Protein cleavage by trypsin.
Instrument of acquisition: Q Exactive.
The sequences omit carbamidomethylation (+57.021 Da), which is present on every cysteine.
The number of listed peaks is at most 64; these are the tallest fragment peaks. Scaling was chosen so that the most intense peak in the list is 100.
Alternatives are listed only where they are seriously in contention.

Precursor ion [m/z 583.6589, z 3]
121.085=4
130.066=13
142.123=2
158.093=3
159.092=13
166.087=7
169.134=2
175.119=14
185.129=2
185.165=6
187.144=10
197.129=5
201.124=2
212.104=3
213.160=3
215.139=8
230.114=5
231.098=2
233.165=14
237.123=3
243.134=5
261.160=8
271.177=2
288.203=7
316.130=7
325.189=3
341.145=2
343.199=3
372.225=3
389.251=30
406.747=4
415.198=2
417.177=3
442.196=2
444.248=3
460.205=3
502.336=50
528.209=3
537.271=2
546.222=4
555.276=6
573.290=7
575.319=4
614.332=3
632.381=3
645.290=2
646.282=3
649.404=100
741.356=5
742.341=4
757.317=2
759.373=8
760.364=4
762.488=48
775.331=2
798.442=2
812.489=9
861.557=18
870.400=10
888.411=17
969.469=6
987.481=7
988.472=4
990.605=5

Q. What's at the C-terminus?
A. Residue: arginine (R).

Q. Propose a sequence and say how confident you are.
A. LTQTEWEVLFLTLR
Match probability: 99%
Alternative assignments: nothing close

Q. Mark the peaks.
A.
| m/z | ion |
|---|---|
| 158.093 | y(1)-NH3+ |
| 159.092 | imm. W |
| 175.119 | y(1)+ |
| 185.165 | int. VL-CO |
| 187.144 | a(2)+ |
| 197.129 | b(2)-H2O+ |
| 212.104 | int. TQ-H2O |
| 213.160 | int. VL |
| 215.139 | b(2)+ |
| 230.114 | int. TQ |
| 231.098 | int. TE |
| 233.165 | int. LF-CO |
| 261.160 | int. LF |
| 271.177 | y(2)-NH3+ |
| 288.203 | y(2)+ |
| 316.130 | int. EW |
| 325.189 | b(3)-H2O+ |
| 343.199 | b(3)+ |
| 372.225 | y(3)-NH3+ |
| 389.251 | y(3)+ |
| 415.198 | int. WEV |
| 417.177 | int. TEW |
| 444.248 | b(4)+ |
| 460.205 | int. TQTE |
| 502.336 | y(4)+ |
| 546.222 | int. TEWE |
| 555.276 | b(5)-H2O+ |
| 573.290 | b(5)+ |
| 632.381 | y(5)-NH3+ |
| 649.404 | y(5)+ |
| 741.356 | b(6)-H2O+ |
| 742.341 | b(6)-NH3+ |
| 759.373 | b(6)+ |
| 760.364 | b(6)+ M+1 |
| 762.488 | y(6)+ |
| 861.557 | y(7)+ |
| 870.400 | b(7)-H2O+ |
| 888.411 | b(7)+ |
| 969.469 | b(8)-H2O+ |
| 987.481 | b(8)+ |
| 988.472 | b(8)+ M+1 |
| 990.605 | y(8)+ |

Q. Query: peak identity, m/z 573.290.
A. The peak at m/z 573.290 is assigned to b(5)+, which represents the first 5 residues (LTQTE), charge 1+.

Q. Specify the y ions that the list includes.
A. y1, y2, y3, y4, y5, y6, y7 and y8.